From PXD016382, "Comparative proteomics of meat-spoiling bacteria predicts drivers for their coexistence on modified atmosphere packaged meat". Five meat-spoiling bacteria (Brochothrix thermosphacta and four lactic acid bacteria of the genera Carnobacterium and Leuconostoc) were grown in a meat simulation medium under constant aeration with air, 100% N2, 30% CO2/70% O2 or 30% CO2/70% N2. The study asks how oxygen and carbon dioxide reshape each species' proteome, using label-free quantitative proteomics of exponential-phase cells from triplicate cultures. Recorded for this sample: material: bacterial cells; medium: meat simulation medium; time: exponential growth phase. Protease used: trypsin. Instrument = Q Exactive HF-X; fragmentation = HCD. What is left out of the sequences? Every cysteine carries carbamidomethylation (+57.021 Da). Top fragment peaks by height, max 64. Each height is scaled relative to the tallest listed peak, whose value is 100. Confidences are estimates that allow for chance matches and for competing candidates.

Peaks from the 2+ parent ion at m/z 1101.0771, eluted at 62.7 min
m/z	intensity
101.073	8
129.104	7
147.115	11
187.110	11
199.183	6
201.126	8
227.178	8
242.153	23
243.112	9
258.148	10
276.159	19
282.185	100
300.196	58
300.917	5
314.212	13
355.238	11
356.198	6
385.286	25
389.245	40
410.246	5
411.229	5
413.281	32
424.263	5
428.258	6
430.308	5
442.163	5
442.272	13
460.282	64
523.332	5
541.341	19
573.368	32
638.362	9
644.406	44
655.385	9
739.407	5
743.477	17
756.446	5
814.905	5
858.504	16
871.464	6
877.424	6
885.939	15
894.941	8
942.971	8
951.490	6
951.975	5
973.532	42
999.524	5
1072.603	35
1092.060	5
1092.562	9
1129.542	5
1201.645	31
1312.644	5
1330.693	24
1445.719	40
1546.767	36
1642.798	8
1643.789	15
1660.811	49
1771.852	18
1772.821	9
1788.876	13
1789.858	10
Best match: VSLLQNTDEEVDDVALALEK
Posterior probability: 0.99
Modifications: none; Calculated monoisotopic mass: 2200.1111 Da; Mass error: +13.0 ppm; Matched intensity: 92%; Backbone bonds with an ion: 18 of 19; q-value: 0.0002; Neutral mass: 2200.140 Da
Assignments:
101.073	8	imm. Q
129.104	7	y1-H2O
147.115	11	y1
187.110	11	b2
199.183	6	int. LL-CO
201.126	8	int. SL
227.178	8	int. LL
242.153	23	int. LQ
243.112	9	int. QN
258.148	10	y2-H2O
276.159	19	y2
282.185	100	b3-H2O
300.196	58	b3
300.917	5	?
314.212	13	int. SLL
355.238	11	int. LLQ
356.198	6	int. LQN
385.286	25	a4
389.245	40	y3
410.246	5	?
411.229	5	?
413.281	32	b4
424.263	5	?
428.258	6	?
430.308	5	?
442.163	5	?
442.272	13	y4-H2O
460.282	64	y4
523.332	5	b5-H2O
541.341	19	b5
573.368	32	y5
638.362	9	b6-NH3
644.406	44	y6
655.385	9	b6
739.407	5	b7-NH3
743.477	17	y7
756.446	5	?
814.905	5	?
858.504	16	y8
871.464	6	b8
877.424	6	?
885.939	15	y16-H2O++
894.941	8	y16++
942.971	8	y17-NH3++
951.490	6	y17++
951.975	5	?
973.532	42	y9
999.524	5	?
1072.603	35	y10
1092.060	5	?
1092.562	9	precursor-NH3++
1129.542	5	b10
1201.645	31	y11
1312.644	5	?
1330.693	24	y12
1445.719	40	y13
1546.767	36	y14
1642.798	8	y15-H2O
1643.789	15	y15-NH3
1660.811	49	y15
1771.852	18	y16-NH3
1772.821	9	?
1788.876	13	y16
1789.858	10	?